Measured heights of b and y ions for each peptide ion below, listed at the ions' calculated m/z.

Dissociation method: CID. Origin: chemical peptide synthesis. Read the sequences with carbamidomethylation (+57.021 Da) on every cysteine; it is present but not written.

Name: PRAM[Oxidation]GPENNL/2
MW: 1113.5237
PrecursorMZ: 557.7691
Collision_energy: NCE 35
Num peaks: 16
246.145 30 y2+
254.161 60 b2+
325.198 40 b3+
360.188 30 y3+
435.200 100 b8++
472.234 110 b4+
492.222 999 b9++
529.255 40 b5+
586.283 20 y5+
626.308 20 b6+
643.305 100 y6+
755.350 170 b7+
790.340 30 y7+
861.377 50 y8+
869.393 90 b8+
983.436 20 b9+

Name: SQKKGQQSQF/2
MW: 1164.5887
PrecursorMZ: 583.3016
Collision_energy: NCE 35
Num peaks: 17
166.086 91 y1+
216.098 749 b2+
294.145 114 y2+
344.193 68 b3+
381.177 45 y3+
436.733 159 b8++
472.288 159 b4+
475.756 590 y8++
500.762 999 b9++
529.309 318 b5+
637.294 68 y5+
657.368 318 b6+
694.315 136 y6+
785.426 613 b7+
822.410 545 y7+
872.458 500 b8+
950.505 545 y8+

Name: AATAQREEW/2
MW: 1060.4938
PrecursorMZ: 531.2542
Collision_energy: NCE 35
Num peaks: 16
205.097 333 y1+
244.129 74 b3+
315.166 55 b4+
334.140 55 y2+
409.693 19 y6++
429.209 278 b8++
443.225 55 b5+
460.217 555 y7++
463.182 55 y3+
599.326 111 b6+
619.283 204 y4+
728.369 222 b7+
747.342 296 y5+
818.379 222 y6+
857.411 999 b8+
919.427 166 y7+

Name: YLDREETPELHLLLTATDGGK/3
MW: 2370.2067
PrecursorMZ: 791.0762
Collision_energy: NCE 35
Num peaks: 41
261.156 50 y3+
376.183 30 y4+
403.688 10 b6++
477.230 120 y5+
494.787 20 y10++
502.738 20 b8++
548.283 130 b4+
563.317 180 y11++
567.259 70 b9++
619.859 200 y12++
623.801 110 b10++
649.315 320 y7+
677.325 80 b5+
684.380 60 y13++
692.331 999 b11++
732.906 160 y14++
748.873 869 b12++
762.399 629 y8+
783.430 150 y15++
805.415 410 b13++
806.368 190 b6+
847.952 40 y16++
861.957 400 b14++
875.483 669 y9+
907.416 170 b7+
912.481 120 b15++
947.999 80 b16++
988.567 400 y10+
990.523 80 y18++
998.523 50 b17++
1004.468 30 b8+
1048.037 80 y19++
1056.036 320 b18++
1084.547 30 b19++
1104.579 30 y20++
1113.058 60 b20++
1125.626 100 y11+
1133.511 270 b9+
1238.710 20 y12+
1246.595 340 b10+
1383.654 20 b11+

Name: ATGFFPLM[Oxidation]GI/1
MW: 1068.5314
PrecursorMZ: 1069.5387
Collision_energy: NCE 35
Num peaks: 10
336.159 40 y3+
449.243 30 y4+
546.296 999 y5+
621.303 10 b6+
693.364 190 y6+
734.387 40 b7+
840.432 50 y7+
881.423 230 b8+
897.454 150 y8+
938.444 300 b9+

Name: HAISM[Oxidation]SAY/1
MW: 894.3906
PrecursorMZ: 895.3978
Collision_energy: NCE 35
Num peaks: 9
322.187 190 b3+
340.150 20 y3+
409.219 80 b4+
556.255 260 b5+
574.218 70 y5+
643.287 220 b6+
687.302 130 y6+
714.324 999 b7+
758.339 70 y7+

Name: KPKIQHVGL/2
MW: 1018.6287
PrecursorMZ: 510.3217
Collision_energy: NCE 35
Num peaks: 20
189.123 34 y2+
226.155 152 b2+
277.158 17 y5++
288.192 68 y3+
354.250 68 b3+
366.729 102 b6++
397.748 102 y7++
416.264 999 b7++
425.251 102 y4+
444.774 356 b8++
446.274 203 y8++
467.334 119 b4+
553.309 51 y5+
595.393 51 b5+
666.393 85 y6+
732.452 220 b6+
794.488 186 y7+
831.520 17 b7+
888.541 34 b8+
891.541 169 y8+

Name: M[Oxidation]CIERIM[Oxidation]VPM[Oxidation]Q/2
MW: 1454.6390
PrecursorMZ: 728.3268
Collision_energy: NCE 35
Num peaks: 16
294.112 30 y2+
391.165 719 y3+
421.157 20 b3+
490.233 70 y4+
550.200 20 b4+
637.268 40 y5+
655.292 140 b10++
706.301 20 b5+
750.352 10 y6+
819.385 50 b6+
906.454 20 y7+
966.421 80 b7+
1035.496 20 y8+
1065.489 999 b8+
1148.580 10 y9+
1309.577 20 b10+

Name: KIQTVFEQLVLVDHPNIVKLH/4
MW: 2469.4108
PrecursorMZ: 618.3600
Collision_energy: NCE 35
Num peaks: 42
242.186 27 b2+
370.245 67 b3+
410.756 13 y7++
423.740 40 b7++
428.919 40 y11+++
461.942 67 y12+++
471.293 40 b4+
479.285 107 y8++
487.769 80 b8++
496.324 13 y4+
499.636 80 y13+++
536.799 519 y9++
542.323 80 y14+++
544.311 213 b9++
570.361 173 b5+
583.330 13 b15+++
585.337 146 y15+++
586.333 519 y10++
593.845 200 b10++
634.360 80 y16+++
642.875 999 y11++
650.387 107 b11++
667.382 13 y17+++
692.061 27 b18+++
692.409 879 y12++
699.921 40 b12++
701.065 67 y18+++
717.429 93 b6+
734.760 13 b19+++
748.951 519 y13++
772.454 27 b20+++
781.446 40 y20+++
812.980 160 y14++
820.504 27 y7+
825.964 13 b14++
846.472 80 b7+
877.502 40 y15++
951.036 40 y16++
957.563 27 y8+
974.531 173 b8+
1087.615 107 b9+
1186.683 13 b10+

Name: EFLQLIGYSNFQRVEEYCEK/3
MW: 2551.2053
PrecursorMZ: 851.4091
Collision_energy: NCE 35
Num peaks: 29
277.118 20 b2+
390.202 30 b3+
436.186 10 y3+
518.261 20 b4+
556.756 30 y8++
599.249 40 y4+
620.785 30 y9++
631.345 60 b5+
694.319 40 y10++
728.292 70 y5+
744.429 100 b6+
751.341 90 y11++
794.857 160 y12++
798.912 40 b13++
801.451 60 b7+
876.388 140 y13++
904.899 999 y14++
912.968 30 b15++
956.403 20 y7+
961.441 460 y15++
964.514 20 b8+
977.489 20 b16++
1017.983 300 y16++
1051.546 30 b9+
1059.021 20 b17++
1082.012 120 y17++
1139.036 100 b18++
1203.557 10 b19++
1212.089 10 y19++

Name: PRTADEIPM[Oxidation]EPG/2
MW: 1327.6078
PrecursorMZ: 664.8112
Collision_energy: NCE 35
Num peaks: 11
302.135 10 y3+
514.247 30 b9++
541.273 60 b5+
546.223 729 y5+
578.769 260 b10++
627.295 50 b11++
670.315 40 b6+
783.400 999 b7+
880.452 10 b8+
1027.488 60 b9+
1156.530 290 b10+

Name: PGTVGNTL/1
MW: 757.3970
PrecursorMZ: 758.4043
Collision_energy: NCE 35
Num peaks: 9
256.129 113 b3+
355.198 435 b4+
404.214 32 y4+
412.219 242 b5+
503.282 322 y5+
526.262 660 b6+
604.330 242 y6+
627.310 999 b7+
661.352 113 y7+

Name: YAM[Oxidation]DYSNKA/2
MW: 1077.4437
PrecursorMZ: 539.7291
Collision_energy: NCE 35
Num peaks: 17
218.150 70 y2+
235.108 360 b2+
291.648 10 y5++
332.193 90 y3+
382.143 340 b3+
419.225 350 y4+
422.679 370 y7++
495.205 280 b8++
497.170 360 b4+
582.288 300 y5+
660.233 390 b5+
697.315 539 y6+
747.265 100 b6+
844.351 999 y7+
861.308 190 b7+
915.388 200 y8+
989.403 30 b8+

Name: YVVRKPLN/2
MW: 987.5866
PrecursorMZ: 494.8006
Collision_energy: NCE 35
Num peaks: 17
236.150 178 y4++
246.145 71 y2+
263.139 749 b2+
343.198 285 y3+
362.207 71 b3+
363.735 321 y6++
372.232 36 b6++
413.269 321 y7++
428.774 500 b7++
471.293 178 y4+
518.309 214 b4+
627.394 250 y5+
646.404 678 b5+
726.462 999 y6+
743.456 71 b6+
825.531 71 y7+
856.540 214 b7+